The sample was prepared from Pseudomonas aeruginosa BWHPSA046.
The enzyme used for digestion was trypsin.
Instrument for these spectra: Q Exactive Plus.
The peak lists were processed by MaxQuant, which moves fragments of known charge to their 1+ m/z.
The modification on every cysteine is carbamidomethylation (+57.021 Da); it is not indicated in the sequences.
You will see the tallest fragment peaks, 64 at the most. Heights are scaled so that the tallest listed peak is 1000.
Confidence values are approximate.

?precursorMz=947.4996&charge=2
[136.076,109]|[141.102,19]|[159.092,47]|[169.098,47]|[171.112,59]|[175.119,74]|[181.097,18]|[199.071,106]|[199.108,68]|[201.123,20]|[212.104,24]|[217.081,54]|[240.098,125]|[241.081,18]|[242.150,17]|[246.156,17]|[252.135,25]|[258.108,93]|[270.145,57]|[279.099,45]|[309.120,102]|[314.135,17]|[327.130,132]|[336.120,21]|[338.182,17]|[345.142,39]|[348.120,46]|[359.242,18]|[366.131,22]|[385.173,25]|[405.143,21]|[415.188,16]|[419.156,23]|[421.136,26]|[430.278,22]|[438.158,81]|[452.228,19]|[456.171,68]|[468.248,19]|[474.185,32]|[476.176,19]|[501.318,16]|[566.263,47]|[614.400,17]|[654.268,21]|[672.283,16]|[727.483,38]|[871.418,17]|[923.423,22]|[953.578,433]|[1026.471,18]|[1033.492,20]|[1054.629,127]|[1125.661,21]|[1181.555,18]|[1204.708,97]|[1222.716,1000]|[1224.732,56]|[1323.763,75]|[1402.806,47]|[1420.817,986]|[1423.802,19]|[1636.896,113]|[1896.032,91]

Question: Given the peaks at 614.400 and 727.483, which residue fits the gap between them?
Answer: gap=113.083; residue=leucine or isoleucine (L/I); residue mass=113.084

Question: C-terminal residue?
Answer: Arginine (R)

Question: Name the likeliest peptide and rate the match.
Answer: EQSEPTPATPELLAALAR [0.99]

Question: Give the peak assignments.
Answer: 1222.716 is y12; 1420.817 is y14; 953.578 is y9; 327.130 is b3-H2O; 1054.629 is y10; 240.098 is b2-H2O; 1636.896 is y16; 199.071 is int(SE-H2O); 1204.708 is y12-H2O; 258.108 is b2; 1323.763 is y13; 175.119 is y1; 199.108 is int(PT); 456.171 is b4-H2O; 171.112 is int(PT-CO); 270.145 is int(TPA); 217.081 is int(SE); 169.098 is int(PA); 1402.806 is y14-H2O; 345.142 is b3; 727.483 is y7; 474.185 is b4; 252.135 is int(TPA-H2O); 430.278 is y4; 1125.661 is y11; 654.268 is b6-H2O; 141.102 is int(PA-CO); 468.248 is int(PTPAT); 359.242 is y3; 181.097 is int(PT-H2O); 241.081 is b2-NH3; 614.400 is y6; 314.135 is int(SEP); 246.156 is y2; 672.283 is b6; 501.318 is y5

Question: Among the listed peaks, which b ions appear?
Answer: b2, b3, b4 and b6.